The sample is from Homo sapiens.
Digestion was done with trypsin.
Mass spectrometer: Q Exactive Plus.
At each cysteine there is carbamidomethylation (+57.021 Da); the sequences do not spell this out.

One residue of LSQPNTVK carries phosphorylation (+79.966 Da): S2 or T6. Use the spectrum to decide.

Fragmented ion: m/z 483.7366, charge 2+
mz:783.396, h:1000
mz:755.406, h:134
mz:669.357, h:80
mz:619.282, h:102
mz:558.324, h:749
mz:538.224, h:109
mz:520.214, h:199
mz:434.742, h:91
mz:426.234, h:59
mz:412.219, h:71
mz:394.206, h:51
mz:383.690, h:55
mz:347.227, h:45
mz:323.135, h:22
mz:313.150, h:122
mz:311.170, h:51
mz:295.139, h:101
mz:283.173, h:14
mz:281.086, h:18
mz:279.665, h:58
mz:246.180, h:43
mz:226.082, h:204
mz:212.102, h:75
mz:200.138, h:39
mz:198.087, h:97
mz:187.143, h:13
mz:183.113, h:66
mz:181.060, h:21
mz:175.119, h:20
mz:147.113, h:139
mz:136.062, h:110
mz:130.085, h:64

Supporting ion data: y5++ at 279.665, y3 at 347.227 and y5 at 558.324. Fit: S2, not T6. So it is S2: LS(+79.97)QPNTVK.

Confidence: 0.99
Ions assigned: 147.11 (y1), 246.18 (y2), 347.23 (y3), 558.32 (y5), 279.67 (y5++), 281.09 (b2), 130.09 (y1-NH3), 669.36 (y6-NH3), 755.41 (y7-H3PO4), 183.11 (b2-H3PO4), 311.17 (b3-H3PO4), 434.74 (p-H3PO4++), 295.14 (int PNT-H2O), 313.15 (int PNT), 412.22 (int PNTV)